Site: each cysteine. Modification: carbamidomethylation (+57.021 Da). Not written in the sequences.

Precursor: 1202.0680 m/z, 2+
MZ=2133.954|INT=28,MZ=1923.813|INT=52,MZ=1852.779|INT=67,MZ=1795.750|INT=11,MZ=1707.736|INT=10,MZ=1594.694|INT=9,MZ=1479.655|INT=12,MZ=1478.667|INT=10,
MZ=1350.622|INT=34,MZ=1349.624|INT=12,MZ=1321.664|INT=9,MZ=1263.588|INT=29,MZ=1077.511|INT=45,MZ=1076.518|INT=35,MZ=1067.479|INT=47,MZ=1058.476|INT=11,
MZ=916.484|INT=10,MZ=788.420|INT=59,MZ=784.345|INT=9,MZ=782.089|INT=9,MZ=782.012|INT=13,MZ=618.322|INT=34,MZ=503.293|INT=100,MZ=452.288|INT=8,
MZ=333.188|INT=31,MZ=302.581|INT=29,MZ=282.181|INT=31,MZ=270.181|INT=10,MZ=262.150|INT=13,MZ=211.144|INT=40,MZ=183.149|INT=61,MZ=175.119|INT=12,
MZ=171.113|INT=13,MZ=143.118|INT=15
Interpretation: GLVPLAGSN(+0.98)DESWCQGLDGLASR
Assignment confidence: 0.45
Also possible: GLVPLAGSNDESWCQ(+0.98)GLDGLASR [0.25]
The doubt is over which residue is modified.
Neutral mass: 2402.121 Da
Assigned peaks, taking the likeliest candidate:
175.119  y1
262.150  y2
333.188  y3
503.293  y5
618.322  y6
788.420  y8
916.484  y9
1076.518  y10
1349.624  y12
1478.667  y13
1795.750  y16
1852.779  y17
1923.813  y18
2133.954  y20
1067.479  y20++
171.113  b2
270.181  b3
1058.476  y20-H2O++
143.118  a2
183.149  int. PL-CO
211.144  int. PL
282.181  int. PLA

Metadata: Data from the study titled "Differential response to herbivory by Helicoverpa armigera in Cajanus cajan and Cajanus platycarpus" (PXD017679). The sample analysed here came from Cajanus cajan. Digestion protease: trypsin. Acquisition was done on Q Exactive HF.